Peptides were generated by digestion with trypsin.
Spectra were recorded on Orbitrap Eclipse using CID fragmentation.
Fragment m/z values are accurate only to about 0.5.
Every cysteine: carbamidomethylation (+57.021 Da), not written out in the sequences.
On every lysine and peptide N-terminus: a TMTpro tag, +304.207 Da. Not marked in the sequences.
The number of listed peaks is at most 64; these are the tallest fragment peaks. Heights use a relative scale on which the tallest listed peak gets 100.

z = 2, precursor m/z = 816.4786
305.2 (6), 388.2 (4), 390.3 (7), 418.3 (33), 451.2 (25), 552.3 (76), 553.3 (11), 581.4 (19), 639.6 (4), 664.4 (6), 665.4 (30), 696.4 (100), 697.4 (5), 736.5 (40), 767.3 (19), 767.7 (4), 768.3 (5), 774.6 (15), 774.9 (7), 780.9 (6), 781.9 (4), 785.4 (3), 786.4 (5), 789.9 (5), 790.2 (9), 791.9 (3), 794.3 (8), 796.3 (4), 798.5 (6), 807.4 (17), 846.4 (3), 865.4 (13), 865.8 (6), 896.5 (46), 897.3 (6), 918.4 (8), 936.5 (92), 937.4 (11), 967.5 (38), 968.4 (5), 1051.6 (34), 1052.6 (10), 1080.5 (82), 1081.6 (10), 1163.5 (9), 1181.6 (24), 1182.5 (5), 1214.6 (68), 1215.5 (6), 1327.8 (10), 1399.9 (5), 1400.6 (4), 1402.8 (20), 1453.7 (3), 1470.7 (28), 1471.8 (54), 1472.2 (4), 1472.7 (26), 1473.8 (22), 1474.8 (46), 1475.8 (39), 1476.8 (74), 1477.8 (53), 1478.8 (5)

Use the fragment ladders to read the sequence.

For the precursor at m/z 816.4786 in charge state 2+, the neutral mass is 1630.943 Da.

The y-ion series, read from the C-terminus, with a start of 19.018 (water plus a proton):
y1 451.2: +432.2 = K(+304.21)
y2 552.3: +101.1 = T
y3 665.4: +113.1 = L/I
y4 736.5: +71.1 = A
y5 865.4: +128.9 = E
y6 936.5: +71.1 = A
y7 1051.6: +115.1 = D
y8 1214.6: +163.0 = Y
From the last y ion up to MH+: 417.3 = L/I with the terminal +304.21

The b series goes from the N-terminus, and its starting value is a proton (1.007):
b1 418.3: +417.3 = L/I with the terminal +304.21
b2 581.4: +163.1 = Y
b3 696.4: +115.0 = D
b4 767.3: +70.9 = A
b5 896.5: +129.2 = E
b6 967.5: +71.0 = A
b7 1080.5: +113.0 = L/I
b8 1181.6: +101.1 = T
Gap from the last b ion to MH+ - H2O: 432.3 = K(+304.21)

The spectrum is assigned to LYDAEAITK, calculated mass 1630.943 Da. These steps cannot tell L from I.

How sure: confident, 99%
Fragment assignments: 696.4 b3, 936.5 y6, 1080.5 b7, 552.3 y2, 1214.6 y8, 896.5 b5, 736.5 y4, 967.5 b6, 1051.6 y7, 418.3 b1, 665.4 y3, 451.2 y1, 1181.6 b8, 767.3 b4, 581.4 b2, 807.4 precursor-H2O^2+, 865.4 y5, 937.4 y6 M+1, 1081.6 b7 M+1, 1052.6 y7 M+1, 1163.5 b8-H2O, 390.3 a1, 1215.5 y8 M+1, 897.3 b5 M+1, 1182.5 b8 M+1, 968.4 b6 M+1, 697.4 b3 M+1